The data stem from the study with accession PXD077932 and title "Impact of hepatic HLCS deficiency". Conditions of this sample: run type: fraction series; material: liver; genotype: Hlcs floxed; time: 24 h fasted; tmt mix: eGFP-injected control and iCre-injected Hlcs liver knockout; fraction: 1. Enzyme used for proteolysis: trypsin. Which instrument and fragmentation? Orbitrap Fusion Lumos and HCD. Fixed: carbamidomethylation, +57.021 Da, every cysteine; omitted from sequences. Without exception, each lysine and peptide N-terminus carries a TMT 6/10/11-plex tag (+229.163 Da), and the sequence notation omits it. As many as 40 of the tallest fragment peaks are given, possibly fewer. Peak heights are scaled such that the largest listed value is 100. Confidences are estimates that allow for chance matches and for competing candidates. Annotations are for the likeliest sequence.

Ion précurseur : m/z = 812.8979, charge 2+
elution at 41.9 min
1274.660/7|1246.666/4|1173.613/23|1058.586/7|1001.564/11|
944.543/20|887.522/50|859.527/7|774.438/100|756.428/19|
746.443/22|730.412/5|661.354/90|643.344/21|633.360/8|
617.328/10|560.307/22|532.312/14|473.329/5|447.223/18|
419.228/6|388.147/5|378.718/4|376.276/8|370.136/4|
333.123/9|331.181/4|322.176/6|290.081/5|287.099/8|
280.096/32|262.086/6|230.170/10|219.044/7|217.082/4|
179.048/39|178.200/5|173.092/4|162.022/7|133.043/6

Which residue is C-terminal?
Cysteine [C].

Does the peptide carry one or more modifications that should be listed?
None.

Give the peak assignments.
Imm-C(cam) at 133.043, TA internal at 173.092, y1 at 179.048, DT internal at 217.082, cleaved tag at 230.170, y2-18 at 262.086, y2 at 280.096, GGGD internal at 287.099, y3-18 at 333.123, a2 at 419.228, b2 at 447.223, a3 at 532.312, b3 at 560.307, a4 at 633.360, b4-18 at 643.344, b4 at 661.354, a5 at 746.443, b5-18 at 756.428, b5 at 774.438, a6 at 859.527, b6 at 887.522, b7 at 944.543, b8 at 1001.564, b9 at 1058.586, b10 at 1173.613, a11 at 1246.666, b11 at 1274.660

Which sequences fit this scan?
1) GCITIIGGGDTATC	very strong, 99%

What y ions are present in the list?
y1 and y2.